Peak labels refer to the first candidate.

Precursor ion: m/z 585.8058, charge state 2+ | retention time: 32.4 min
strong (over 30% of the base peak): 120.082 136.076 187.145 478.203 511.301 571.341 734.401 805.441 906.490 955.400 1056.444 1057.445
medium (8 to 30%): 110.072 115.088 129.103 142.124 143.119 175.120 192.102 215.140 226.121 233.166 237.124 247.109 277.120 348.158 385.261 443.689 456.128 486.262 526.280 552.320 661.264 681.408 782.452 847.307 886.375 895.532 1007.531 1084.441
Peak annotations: 175.120 [y1 +R], 385.261 [y3 +PL], 571.341 [y4 +W], 734.401 [y5 +Y], 805.441 [y6 +A], 906.490 [y7 +T], 1007.531 [y8 +T], 247.109 [b2-H2O], 348.158 [b3-H2O], 237.124 [a2], 136.076 [Y immonium]
Possible peptides:
1. YTTAYWPLR [99%]
Monoisotopic mass: 1169.5869 Da
Mass error: +8.6 ppm
Share of listed intensity explained: 30%
Bond coverage: 7 of 8
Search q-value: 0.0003
From protein: Chemotaxis protein (C3Y92_15715, A0A4P6HT41)
Residues: 244-252
Residues whose order the peaks leave open: P7-L8

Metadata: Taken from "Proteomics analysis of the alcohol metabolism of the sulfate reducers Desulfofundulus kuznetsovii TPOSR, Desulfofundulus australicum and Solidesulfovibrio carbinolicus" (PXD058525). Recorded for this sample: material: cells; genotype: wild type; treatment: electron donor: methanol; dose: 20 mM; medium: sulfate basal medium with cobalt and vitamin B12; time: mid-exponential phase. Protein digestion was performed with trypsin. Note that the data were acquired on Orbitrap Exploris 480 with HCD fragmentation.